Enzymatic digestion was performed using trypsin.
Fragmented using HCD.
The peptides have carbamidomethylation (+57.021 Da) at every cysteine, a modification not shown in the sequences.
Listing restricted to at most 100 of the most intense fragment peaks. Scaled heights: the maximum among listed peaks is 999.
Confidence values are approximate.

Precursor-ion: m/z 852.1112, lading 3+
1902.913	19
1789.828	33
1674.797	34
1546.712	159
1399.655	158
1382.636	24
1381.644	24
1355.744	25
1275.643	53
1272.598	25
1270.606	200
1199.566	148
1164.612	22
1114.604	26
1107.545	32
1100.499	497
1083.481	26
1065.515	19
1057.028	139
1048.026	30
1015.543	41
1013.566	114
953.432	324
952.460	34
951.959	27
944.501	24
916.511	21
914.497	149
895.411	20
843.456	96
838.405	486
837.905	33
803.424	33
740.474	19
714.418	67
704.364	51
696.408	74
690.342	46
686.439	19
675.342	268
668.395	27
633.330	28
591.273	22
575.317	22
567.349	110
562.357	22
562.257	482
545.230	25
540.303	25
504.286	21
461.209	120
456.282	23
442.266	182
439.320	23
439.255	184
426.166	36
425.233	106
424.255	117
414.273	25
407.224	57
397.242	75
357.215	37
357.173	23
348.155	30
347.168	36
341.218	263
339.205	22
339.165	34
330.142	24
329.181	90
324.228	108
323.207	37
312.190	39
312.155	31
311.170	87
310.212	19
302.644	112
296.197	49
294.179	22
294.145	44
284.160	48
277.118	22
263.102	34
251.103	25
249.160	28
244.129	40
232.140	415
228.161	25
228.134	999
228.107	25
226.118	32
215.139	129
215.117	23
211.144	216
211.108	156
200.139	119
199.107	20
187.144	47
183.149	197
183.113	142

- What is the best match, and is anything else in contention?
  - LNLTPILDKFEAVFDYITNDGR [0.99]

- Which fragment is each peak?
  232.140 [y2]; 347.168 [y3]; 461.209 [y4]; 562.257 [y5]; 675.342 [y6]; 838.405 [y7]; 953.432 [y8]; 1100.499 [y9]; 1199.566 [y10]; 1270.606 [y11]; 1399.655 [y12]; 1546.712 [y13]; 1674.797 [y14]; 837.905 [y14++]; 1789.828 [y15]; 895.411 [y15++]; 1902.913 [y16]; 951.959 [y16++]; 1057.028 [y18++]; 1107.545 [y19++]; 228.134 [b2]; 341.218 [b3]; 442.266 [b4]; 1355.744 [b12]; 215.117 [y2-NH3]; 330.142 [y3-NH3]; 545.230 [y5-NH3]; 1083.481 [y9-NH3]; 591.273 [y10-H2O++]; 1381.644 [y12-H2O]; 1382.636 [y12-NH3]; 1048.026 [y18-H2O++]; 211.108 [b2-NH3]; 323.207 [b3-H2O]; 424.255 [b4-H2O]; 425.233 [b4-NH3]; 200.139 [a2]; 414.273 [a4]; 183.149 [internal-PI-CO]; 187.144 [internal-LT-CO]; 199.107 [internal-TP]; 211.144 [internal-PI]; 215.139 [internal-LT]; 244.129 [internal-DK]; 263.102 [internal-FD]; 277.118 [internal-FE]; 294.179 [internal-LTP-H2O]; 311.170 [internal-NLT-H2O]; 312.190 [internal-LTP]; 324.228 [internal-PIL]; 329.181 [internal-NLT]; 348.155 [internal-FEA]; 357.215 [internal-LDK]; 426.166 [internal-FDY]; 439.255 [internal-PILD]; 567.349 [internal-PILDK]; 714.418 [internal-PILDKF]; 952.460 [y16++ isotope]

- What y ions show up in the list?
  y2, y3, y4, y5, y6, y7, y8, y9, y10, y11, y12, y13, y14, y15, y16, y18 and y19.

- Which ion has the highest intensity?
  Peak at m/z 228.134, assigned b2: the first 2 residues (LN), charge 1+.

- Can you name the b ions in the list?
  b2, b3, b4 and b12.